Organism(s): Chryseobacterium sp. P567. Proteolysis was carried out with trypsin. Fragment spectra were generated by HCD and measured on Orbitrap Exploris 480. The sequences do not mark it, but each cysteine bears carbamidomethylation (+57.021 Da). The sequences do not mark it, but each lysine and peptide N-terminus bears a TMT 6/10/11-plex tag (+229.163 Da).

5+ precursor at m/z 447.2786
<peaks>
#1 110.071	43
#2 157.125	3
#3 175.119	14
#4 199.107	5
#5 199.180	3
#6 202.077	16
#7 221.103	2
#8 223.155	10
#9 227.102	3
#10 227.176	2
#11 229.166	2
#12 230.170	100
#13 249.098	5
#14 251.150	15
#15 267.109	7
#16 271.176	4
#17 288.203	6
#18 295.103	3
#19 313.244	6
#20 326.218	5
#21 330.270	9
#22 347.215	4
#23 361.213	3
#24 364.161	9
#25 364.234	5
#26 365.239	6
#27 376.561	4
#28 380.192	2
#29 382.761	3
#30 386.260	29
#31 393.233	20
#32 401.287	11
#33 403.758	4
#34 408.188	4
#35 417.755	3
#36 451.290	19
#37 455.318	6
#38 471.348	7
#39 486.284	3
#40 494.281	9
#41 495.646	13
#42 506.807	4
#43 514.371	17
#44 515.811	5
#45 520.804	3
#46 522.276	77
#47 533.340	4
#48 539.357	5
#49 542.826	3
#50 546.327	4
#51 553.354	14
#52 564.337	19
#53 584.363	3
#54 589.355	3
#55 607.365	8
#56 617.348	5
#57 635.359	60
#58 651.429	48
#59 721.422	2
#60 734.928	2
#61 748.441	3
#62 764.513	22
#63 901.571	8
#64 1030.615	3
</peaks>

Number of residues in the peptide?
Number of residues: 14.

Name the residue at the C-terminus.
R, that is, arginine.

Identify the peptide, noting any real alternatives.
YELIKPEHLHLIIR
Assignment confidence: secure, 99%

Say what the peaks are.
mz,ion
175.119,y1+ +R
288.203,y2+ +I
401.287,y3+ +I
514.371,y4+ +L
651.429,y5+ +H
326.218,y5++
764.513,y6+ +L
382.761,y6++
901.571,y7+ +H
451.290,y7++
1030.615,y8+ +E
515.811,y8++
564.337,y9++ +P
376.561,y9+++
495.646,y10+++ +K
533.340,y11+++ +I
393.233,b1+ +Y
522.276,b2+ +E
635.359,b3+ +L
748.441,b4+ +I
553.354,b5++ +K
734.928,b8++ +PEH
271.176,y2-NH3+
506.807,y8-H2O++
617.348,b3-H2O+
365.239,a1+
494.281,a2+
607.365,a3+
199.107,internal-PE-CO
199.180,internal-LI-CO
223.155,internal-HL-CO
227.102,internal-PE
227.176,internal-LI
249.098,internal-EH-H2O
251.150,internal-HL
267.109,internal-EH
364.161,internal-PEH
364.234,internal-LHL
380.192,internal-EHL
455.318,internal-KP
471.348,internal-IK
584.363,internal-KPE
721.422,internal-KPEH
110.071,imm H
230.170,whole tag

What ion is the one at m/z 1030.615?
The peak at m/z 1030.615 belongs to y8+, i.e. the last 8 residues (EHLHLIIR), charge 1+.

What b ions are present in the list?
b1, b2, b3, b4, b5 and b8.